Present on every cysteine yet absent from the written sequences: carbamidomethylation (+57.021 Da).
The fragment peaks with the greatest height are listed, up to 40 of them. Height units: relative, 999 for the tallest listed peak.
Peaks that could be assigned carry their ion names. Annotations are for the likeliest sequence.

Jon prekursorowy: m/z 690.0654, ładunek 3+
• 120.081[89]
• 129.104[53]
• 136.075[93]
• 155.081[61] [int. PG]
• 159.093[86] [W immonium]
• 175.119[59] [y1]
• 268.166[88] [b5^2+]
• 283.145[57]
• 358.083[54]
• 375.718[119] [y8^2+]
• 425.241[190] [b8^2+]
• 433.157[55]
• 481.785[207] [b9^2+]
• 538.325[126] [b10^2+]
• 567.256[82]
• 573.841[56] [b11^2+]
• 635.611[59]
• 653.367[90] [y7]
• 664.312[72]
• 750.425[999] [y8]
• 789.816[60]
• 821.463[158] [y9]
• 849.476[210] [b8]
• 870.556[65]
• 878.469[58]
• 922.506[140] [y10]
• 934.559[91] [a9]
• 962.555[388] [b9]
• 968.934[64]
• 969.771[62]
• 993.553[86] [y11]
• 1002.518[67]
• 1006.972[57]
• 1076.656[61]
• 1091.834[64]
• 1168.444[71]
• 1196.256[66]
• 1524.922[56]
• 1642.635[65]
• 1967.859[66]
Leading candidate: RPPALGWALLATAPGPGLGPR, high, 90%
Intensity explained: 68%
Protein match: Peroxisomal ATPase PEX6 (Pex6, Q99LC9)
Organism: Mus musculus

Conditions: Sample: Mus musculus. Sample details: strain: CD-1 IGS. The peptides come from proteins digested with trypsin. For these measurements the instrument was Orbitrap Fusion.